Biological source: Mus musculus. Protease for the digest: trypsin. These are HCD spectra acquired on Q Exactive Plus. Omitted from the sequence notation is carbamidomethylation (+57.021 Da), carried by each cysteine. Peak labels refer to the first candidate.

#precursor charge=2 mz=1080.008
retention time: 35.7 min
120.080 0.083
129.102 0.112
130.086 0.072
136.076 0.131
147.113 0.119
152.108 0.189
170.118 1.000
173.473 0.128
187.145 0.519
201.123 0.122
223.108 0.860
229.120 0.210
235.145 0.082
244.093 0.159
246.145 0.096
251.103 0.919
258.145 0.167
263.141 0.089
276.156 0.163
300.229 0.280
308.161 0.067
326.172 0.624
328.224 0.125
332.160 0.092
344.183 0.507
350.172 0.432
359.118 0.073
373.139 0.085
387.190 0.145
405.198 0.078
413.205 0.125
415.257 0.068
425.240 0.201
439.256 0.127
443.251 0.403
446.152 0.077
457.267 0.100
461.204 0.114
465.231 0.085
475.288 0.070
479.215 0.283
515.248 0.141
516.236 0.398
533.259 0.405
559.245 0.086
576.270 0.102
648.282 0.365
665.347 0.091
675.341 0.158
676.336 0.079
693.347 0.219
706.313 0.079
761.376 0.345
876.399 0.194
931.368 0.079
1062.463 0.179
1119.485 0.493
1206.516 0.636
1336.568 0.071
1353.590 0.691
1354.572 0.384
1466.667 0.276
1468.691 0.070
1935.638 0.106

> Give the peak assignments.
ion	m/z
y1 +K	147.11
y2 +E	276.16
y3 +E	405.20
y4 +Q	533.26
y5 +D	648.28
y6 +L	761.38
y7 +D	876.40
y9 +GE	1062.46
y10 +G	1119.49
y11 +S	1206.52
y12 +F	1353.59
y13 +I	1466.67
b2 +SY	251.10
b3 +V	350.17
b4 +E	479.22
b5 +K[hydroxyisobutyryl]	693.35
y1-H2O	129.10
y1-NH3	130.09
y2-H2O	258.15
y3-H2O	387.19
y4-H2O	515.25
y4-NH3	516.24
y12-NH3	1336.57
b3-H2O	332.16
b4-H2O	461.20
b5-H2O	675.34
a2	223.11
int. VE-CO	201.12
int. VE	229.12
int. YV-CO	235.15
int. DQ	244.09
int. YV	263.14
int. K[hydroxyisobutyryl]I-CO	300.23
int. EK[hydroxyisobutyryl]-H2O	326.17
int. K[hydroxyisobutyryl]I	328.22
int. EK[hydroxyisobutyryl]	344.18
int. GGED	359.12
int. DQE	373.14
int. VEK[hydroxyisobutyryl]-H2O	425.24
int. EK[hydroxyisobutyryl]I-H2O	439.26
int. VEK[hydroxyisobutyryl]	443.25
int. EK[hydroxyisobutyryl]I	457.27
F immonium	120.08
Y immonium	136.08

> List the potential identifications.
SYVEK[hydroxyisobutyryl]IFSGGEDLDQEEK
Estimated probability: 90%
Alternatives: none in contention

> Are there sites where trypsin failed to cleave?
None were missed.

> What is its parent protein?
Uncharacterized protein KIAA0513 (Kiaa0513, Q8R0A7), residues 101 to 118 (not unique: other genes encoding it, 1).

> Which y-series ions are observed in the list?
y1, y2, y3, y4, y5, y6, y7, y9, y10, y11, y12 and y13.

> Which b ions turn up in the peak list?
b2, b3, b4 and b5.